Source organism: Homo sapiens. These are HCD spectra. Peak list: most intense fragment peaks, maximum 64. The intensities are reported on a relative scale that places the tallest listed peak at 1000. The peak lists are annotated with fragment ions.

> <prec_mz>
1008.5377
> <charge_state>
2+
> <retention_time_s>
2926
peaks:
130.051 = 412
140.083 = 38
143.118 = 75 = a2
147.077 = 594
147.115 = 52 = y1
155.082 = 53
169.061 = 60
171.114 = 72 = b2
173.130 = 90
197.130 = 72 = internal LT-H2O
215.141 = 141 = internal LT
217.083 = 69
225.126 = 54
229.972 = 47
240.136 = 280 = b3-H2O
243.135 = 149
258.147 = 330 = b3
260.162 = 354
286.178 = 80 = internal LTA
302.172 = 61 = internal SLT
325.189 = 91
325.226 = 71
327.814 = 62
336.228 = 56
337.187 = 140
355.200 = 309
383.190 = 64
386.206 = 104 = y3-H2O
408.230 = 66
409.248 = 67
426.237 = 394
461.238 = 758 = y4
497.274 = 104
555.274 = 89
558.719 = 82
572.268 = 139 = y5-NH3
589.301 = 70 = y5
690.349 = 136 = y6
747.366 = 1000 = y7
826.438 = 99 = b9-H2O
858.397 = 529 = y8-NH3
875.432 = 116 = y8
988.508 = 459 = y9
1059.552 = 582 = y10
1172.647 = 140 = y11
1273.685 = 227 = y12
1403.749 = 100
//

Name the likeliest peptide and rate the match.
AVSLTAAETLALQGTQGQEK
Certainty: 99%

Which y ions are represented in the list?
y1, y4, y5, y6, y7, y8, y9, y10, y11 and y12.

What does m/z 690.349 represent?
mz=690.349; ion=y6; description=the last 6 residues (TQGQEK), charge 1+